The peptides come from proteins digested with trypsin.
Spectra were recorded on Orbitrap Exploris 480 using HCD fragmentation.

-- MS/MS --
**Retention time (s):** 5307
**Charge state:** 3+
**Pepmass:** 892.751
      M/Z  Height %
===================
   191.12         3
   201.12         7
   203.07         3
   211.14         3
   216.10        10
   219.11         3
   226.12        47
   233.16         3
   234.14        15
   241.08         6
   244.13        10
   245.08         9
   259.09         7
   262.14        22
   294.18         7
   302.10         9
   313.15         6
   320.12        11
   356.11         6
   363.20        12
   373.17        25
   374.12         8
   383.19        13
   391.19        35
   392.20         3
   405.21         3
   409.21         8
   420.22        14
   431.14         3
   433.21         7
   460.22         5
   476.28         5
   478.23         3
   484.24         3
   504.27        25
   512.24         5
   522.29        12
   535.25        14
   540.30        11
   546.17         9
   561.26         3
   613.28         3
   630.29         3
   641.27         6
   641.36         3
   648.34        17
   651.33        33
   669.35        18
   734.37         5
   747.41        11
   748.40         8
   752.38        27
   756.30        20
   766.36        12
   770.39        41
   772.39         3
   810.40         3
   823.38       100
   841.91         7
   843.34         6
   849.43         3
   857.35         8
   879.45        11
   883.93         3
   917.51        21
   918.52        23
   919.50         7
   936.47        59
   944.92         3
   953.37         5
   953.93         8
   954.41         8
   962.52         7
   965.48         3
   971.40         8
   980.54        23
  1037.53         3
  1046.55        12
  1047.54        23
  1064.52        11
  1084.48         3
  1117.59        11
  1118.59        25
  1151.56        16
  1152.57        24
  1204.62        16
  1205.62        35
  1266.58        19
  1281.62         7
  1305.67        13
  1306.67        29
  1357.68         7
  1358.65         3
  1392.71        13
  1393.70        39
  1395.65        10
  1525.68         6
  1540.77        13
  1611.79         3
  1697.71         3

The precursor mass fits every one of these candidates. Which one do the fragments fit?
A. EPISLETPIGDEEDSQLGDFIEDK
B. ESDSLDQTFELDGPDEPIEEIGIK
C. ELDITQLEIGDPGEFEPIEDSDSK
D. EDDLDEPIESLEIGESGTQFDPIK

EPISLETPIGDEEDSQLGDFIEDK, candidate A. b and y ions that find a matching peak: 20 for A, 0 for B, 1 for C and 2 for D.

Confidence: 99%
Peak labels:
ion	m/z
y2	262.14
y3	391.19
y4	504.27
y5	651.33
y6	766.36
y7	823.38
y8	936.47
y9	1064.52
y10	1151.56
y11	1266.58
y12	1395.65
y17++	953.93
b5	540.30
b6	669.35
b7	770.39
b9	980.54
b10	1037.53
b11	1152.57
b12	1281.62
b14	1525.68
y2-H2O	244.13
y3-H2O	373.17
y8-NH3++	460.22
y17-H2O++	944.92
b4-H2O	409.21
b5-H2O	522.29
b7-H2O	752.38
b8-H2O	849.43
b9-H2O	962.52
internal-IS	201.12
internal-DS	203.07
internal-PI	211.14
internal-SQ	216.10
internal-EE-H2O	241.08
internal-DE	245.08
internal-EE	259.09
internal-GDE	302.10
internal-GDF	320.12
internal-DEE-H2O	356.11
internal-DEE	374.12
internal-PIGD	383.19
internal-GDEE	431.14
internal-LGDF	433.21
internal-PIGDE	512.24